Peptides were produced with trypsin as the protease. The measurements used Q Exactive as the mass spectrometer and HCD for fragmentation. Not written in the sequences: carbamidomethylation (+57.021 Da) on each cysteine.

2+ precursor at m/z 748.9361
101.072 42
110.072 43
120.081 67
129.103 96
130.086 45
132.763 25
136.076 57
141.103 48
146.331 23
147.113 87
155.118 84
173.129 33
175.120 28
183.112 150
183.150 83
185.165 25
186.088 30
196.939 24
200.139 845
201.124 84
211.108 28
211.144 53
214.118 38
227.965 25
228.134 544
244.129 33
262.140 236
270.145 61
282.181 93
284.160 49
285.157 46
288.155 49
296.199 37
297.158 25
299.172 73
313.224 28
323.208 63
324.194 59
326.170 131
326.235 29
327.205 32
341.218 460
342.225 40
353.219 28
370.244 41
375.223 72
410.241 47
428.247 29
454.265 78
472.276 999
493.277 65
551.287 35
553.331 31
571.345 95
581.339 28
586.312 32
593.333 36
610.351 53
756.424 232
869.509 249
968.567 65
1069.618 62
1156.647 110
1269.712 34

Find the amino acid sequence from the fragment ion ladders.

Converting the precursor at m/z 748.9361 (2+) to neutral mass gives 1495.858 Da.

The y series goes from the C-terminus, and its starting value is water plus a proton (19.018):
y1 147.113: +128.095 = K
y2 262.140: +115.027 = D
y3 375.223: +113.083 = L/I
y4 472.276: +97.053 = P
y5 571.345: +99.069 = V
y7 756.424: +185.079 = a gap (could be A + N, or G + Q, in either order)
y8 869.509: +113.085 = L/I
y9 968.567: +99.058 = V
y10 1069.618: +101.051 = T
y11 1156.647: +87.029 = S
Remainder from the last y ion to MH+: 340.22 = a gap, not read here

Beginning at a proton (1.007), read the b ions from the N-terminus:
b2 228.134: +227.127 = a gap (could be A + R, or L/I + N, or Q + V, in either order)
b3 341.218: +113.084 = L/I
b4 428.247: +87.029 = S

Reading, N- to C-terminus: {227.127}LSTVL{185.079}VPLDK (unresolved stretches are given as masses). Mass does not tell L from I, so L stands for either.

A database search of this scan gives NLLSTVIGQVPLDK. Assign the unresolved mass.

- NL: calculated 227.127, observed 227.127
- GQ: calculated 185.080, observed 185.079
Calculated mass 1495.861 Da; observed 1495.858 Da.

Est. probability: 99%
What each peak is: 101.072 imm(Q) | 129.103 y1-18 | 130.086 y1-17 | 147.113 y1 | 173.129 int. LS-28 | 183.112 int. LS-18 | 183.150 int. PL-28 | 186.088 int. GQ | 200.139 a2 | 201.124 int. LS | 211.108 b2-17 | 211.144 int. PL | 228.134 b2 | 244.129 y2-18 | 262.140 y2 | 270.145 int. STV-18 | 285.157 int. GQV | 288.155 int. STV | 299.172 int. IGQ | 313.224 a3 | 323.208 b3-18 | 324.194 b3-17 | 326.170 int. PLD | 341.218 b3 | 375.223 y3 | 410.241 b4-18 | 428.247 b4 | 454.265 y4-18 | 472.276 y4 | 553.331 y5-18 | 571.345 y5 | 610.351 b6-18 | 756.424 y7 | 869.509 y8 | 968.567 y9 | 1069.618 y10 | 1156.647 y11